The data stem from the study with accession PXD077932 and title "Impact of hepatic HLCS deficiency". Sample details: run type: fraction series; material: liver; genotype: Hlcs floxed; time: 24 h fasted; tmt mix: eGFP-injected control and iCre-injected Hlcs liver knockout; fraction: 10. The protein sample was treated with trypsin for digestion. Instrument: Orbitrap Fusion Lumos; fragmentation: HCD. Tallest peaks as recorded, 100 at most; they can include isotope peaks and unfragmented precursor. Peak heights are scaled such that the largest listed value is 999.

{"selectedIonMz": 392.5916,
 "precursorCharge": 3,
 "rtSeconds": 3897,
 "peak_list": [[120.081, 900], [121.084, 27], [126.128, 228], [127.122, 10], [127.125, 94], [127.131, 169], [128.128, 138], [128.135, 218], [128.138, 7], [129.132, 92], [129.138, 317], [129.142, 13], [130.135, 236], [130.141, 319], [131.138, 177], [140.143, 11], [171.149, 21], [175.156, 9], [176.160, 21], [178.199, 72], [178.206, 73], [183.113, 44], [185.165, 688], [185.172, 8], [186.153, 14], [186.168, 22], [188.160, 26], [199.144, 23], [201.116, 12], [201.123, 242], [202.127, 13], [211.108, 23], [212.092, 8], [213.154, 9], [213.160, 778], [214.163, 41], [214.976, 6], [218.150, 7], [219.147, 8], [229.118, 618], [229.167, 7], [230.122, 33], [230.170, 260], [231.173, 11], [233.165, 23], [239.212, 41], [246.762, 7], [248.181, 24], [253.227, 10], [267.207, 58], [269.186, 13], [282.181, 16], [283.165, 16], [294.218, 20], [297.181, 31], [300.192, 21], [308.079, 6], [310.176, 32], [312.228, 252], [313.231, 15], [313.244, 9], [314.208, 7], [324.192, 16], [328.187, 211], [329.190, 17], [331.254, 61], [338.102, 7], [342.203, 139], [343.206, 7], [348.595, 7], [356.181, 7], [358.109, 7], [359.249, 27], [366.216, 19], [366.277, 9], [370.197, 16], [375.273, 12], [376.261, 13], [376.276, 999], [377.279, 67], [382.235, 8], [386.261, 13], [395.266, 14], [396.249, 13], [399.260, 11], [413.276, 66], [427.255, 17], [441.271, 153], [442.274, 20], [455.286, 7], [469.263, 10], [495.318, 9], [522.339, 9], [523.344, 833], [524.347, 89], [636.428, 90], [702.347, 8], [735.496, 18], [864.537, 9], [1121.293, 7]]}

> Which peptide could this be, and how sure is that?
VIVEVLFK(tmt)
Match confidence: 99%

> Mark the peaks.
imm F (120.081); imm F M+1 (121.084); reporter ion (126.128); reporter ion (127.122); reporter ion (127.125); reporter ion (127.131); reporter ion (128.128); reporter ion (128.135); reporter ion (128.138); reporter ion (129.132); reporter ion (129.138); reporter ion (129.142); reporter ion (130.135); reporter ion (130.141); reporter ion (131.138); a2 (185.165); a2 M+1 (186.168); int. VE-CO (201.123); int. VE-CO M+1 (202.127); int. VE-H2O (211.108); b2 (213.160); b2 M+1 (214.163); int. VE (229.118); int. VE M+1 (230.122); tag ion (230.170); tag ion M+1 (231.173); b3-H2O (294.218); int. VEV-H2O (310.176); b3 (312.228); b3 M+1 (313.231); int. IVE-H2O (324.192); int. VEV (328.187); int. VEV M+1 (329.190); int. IVE (342.203); int. IVE M+1 (343.206); y1-NH3 (359.249); y1 (376.276); y1 M+1 (377.279); a4 (413.276); b4 (441.271); b4 M+1 (442.274); y2 (523.344); y2 M+1 (524.347); y3 (636.428); y4 (735.496); y5 (864.537)

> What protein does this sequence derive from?
Acyl-coenzyme A synthetase ACSM1, mitochondrial (Acsm1, Q91VA0), residues 297 to 304.

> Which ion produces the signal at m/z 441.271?
m/z 441.271 is identified as b4, representing the first 4 residues (VIVE), charge 1+.

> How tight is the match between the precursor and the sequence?
Calc. m/z 392.5916, error +0.1 ppm.

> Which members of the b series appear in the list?
b2, b3 and b4.